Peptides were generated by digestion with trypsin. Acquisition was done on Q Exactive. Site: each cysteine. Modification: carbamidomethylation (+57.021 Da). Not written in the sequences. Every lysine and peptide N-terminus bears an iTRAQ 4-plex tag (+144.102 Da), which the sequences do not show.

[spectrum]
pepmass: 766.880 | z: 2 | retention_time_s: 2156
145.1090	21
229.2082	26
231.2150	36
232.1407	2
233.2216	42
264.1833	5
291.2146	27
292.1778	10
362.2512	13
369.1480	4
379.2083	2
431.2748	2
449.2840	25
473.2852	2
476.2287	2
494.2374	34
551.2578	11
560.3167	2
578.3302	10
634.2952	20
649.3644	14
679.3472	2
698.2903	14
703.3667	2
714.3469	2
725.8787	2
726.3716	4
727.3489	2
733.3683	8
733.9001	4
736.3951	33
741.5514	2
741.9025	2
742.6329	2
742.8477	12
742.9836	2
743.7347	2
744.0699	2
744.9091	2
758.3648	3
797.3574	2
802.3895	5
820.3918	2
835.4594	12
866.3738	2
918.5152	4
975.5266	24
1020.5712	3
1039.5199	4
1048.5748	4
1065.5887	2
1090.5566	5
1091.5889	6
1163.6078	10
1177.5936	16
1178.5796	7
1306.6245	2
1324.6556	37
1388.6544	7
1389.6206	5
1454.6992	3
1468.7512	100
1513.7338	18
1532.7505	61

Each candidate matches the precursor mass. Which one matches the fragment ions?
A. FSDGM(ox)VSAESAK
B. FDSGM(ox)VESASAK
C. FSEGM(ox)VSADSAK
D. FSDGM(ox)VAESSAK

Choice A, FSDGM(ox)VSAESAK.

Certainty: 99%
Annotation: parent (1532.7505), b3 (494.2374), y6 (736.3951), y1 (291.2146), y3 (449.2840), y9-CH4SO (975.5266), intact tag (145.1090), b5-CH4SO (634.2952), y5 (649.3644), b5 (698.2903), y2 (362.2512), y7 (835.4594), b4 (551.2578), b1 (292.1778), y4 (578.3302), b6-CH4SO (733.3683), a1 (264.1833), y9 (1039.5199), parent-NH3²⁺ (758.3648), b7-CH4SO (820.3918), b6 (797.3574), b3-H2O (476.2287), y4-H2O (560.3167), b2 (379.2083), y3-H2O (431.2748), b7-H2O (866.3738)